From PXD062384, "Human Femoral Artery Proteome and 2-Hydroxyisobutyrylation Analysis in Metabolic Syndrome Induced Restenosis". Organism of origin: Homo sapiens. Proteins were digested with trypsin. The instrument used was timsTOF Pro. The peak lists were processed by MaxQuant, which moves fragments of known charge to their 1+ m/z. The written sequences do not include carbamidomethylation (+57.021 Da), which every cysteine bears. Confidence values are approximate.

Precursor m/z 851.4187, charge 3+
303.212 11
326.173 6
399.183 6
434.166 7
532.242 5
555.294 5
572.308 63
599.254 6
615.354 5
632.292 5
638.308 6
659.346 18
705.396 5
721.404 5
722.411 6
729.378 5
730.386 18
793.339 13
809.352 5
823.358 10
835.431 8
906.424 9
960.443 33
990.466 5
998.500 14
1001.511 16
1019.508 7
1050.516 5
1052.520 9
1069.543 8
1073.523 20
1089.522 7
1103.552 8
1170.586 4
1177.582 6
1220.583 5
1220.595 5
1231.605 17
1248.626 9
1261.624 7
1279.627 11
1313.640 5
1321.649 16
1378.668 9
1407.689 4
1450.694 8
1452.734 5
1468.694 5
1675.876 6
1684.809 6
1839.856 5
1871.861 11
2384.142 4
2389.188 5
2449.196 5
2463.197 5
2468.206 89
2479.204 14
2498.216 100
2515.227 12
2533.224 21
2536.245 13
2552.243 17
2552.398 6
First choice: DK(hex)DQEVLLQTFLDDASPGDKR, weak, 50%; something else, weak, 50%
Peaks accounted for:
- 303.212: y2
- 555.294: y5-NH3
- 572.308: y5
- 659.346: y6
- 730.386: y7
- 960.443: y9
- 990.466: b7
- 1073.523: y10
- 1103.552: b8
- 1220.595: y11
- 1231.605: b9
- 1321.649: y12
- 1675.876: y15
- 2552.243: p